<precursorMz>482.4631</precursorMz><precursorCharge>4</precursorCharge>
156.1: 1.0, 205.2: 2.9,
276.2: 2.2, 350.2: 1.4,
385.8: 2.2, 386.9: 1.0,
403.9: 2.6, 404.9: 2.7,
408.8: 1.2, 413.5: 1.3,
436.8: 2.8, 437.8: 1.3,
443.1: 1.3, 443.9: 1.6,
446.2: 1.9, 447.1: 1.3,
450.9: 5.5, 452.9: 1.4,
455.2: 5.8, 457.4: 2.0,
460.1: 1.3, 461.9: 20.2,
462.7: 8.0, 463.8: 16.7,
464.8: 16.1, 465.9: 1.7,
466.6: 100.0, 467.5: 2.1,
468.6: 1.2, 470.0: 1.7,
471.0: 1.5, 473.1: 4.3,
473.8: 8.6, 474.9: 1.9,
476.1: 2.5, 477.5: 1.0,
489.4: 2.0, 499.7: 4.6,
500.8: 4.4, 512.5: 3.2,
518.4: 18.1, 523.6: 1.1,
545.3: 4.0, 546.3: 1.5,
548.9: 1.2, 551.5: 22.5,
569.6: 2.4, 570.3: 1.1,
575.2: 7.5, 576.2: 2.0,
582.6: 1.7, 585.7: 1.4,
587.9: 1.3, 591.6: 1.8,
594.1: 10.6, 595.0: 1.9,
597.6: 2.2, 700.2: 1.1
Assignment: M[+15.9949]GAVSC[+57.0215]RQGQHTQQGEH
Reliability: 0.99
Alternatives: -
Formula: C74H119N29O28S2
Mass error: +0.6 ppm
Measured neutral mass: 1925.823 Da
Peptide ends: one end was not made by the enzyme
Identified fragments: 205.2 = b2 | 276.2 = b3 | 518.4 = y13+++ | 551.5 = y14+++ | 594.1 = y16+++

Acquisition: Sample details: run type: standard; material: synthetic tryptic peptide pool. MS2 spectra: CID, acquired on Orbitrap Fusion ETD. The fragment scans are low resolution (about ±0.5 m/z). Source: synthetic peptides.